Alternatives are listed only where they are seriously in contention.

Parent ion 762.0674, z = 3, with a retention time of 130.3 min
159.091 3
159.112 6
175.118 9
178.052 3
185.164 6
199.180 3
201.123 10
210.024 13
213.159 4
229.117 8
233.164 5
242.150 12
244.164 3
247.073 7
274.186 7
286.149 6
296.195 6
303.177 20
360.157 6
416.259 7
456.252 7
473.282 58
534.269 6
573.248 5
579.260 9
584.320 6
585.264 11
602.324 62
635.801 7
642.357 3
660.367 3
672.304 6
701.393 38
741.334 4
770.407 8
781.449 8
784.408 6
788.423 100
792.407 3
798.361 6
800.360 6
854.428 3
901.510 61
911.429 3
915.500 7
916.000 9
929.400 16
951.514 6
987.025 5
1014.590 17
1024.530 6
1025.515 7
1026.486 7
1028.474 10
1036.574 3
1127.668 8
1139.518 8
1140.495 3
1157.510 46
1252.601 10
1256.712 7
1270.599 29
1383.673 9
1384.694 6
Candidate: MDLGPASQEVELLLSVEGIRQ
Estimated probability: 99%
Alternative assignments: -
Modifications: none
Formula: C98H166N26O34S
Calculated monoisotopic mass: 2283.1780 Da
Explained intensity: 74%
Bonds covered: 16 of 20
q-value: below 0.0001
Species: Pseudomonas aeruginosa
Neutral mass: 2283.180 Da
Residues whose order the peaks leave open: M1-D2, G4-A6, R20-Q21
Peak identities: 201.12 is internal-LS, 229.12 is internal-DL, 247.07 is b2, 286.15 is y2-NH3, 303.18 is y2, 360.16 is b3, 416.26 is y3, 456.25 is y4-NH3, 473.28 is y4, 584.32 is y5-H2O, 585.26 is b6, 602.32 is y5, 672.30 is b7, 701.39 is y6, 770.41 is y7-H2O, 788.42 is y7, 800.36 is b8, 901.51 is y8, 929.40 is b9, 1014.59 is y9, 1028.47 is b10, 1127.67 is y10, 1139.52 is b11-H2O, 1140.50 is b11-NH3, 1157.51 is b11, 1252.60 is b12-H2O, 1256.71 is y11, 1270.60 is b12, 1383.67 is b13

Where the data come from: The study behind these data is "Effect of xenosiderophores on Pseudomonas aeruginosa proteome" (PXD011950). Origin (species): Pseudomonas aeruginosa PAO1. Sample details: strain: PAO1; material: cell lysate; medium: iron-starvation medium. Digestion was done with trypsin. Acquisition instrument: Q Exactive.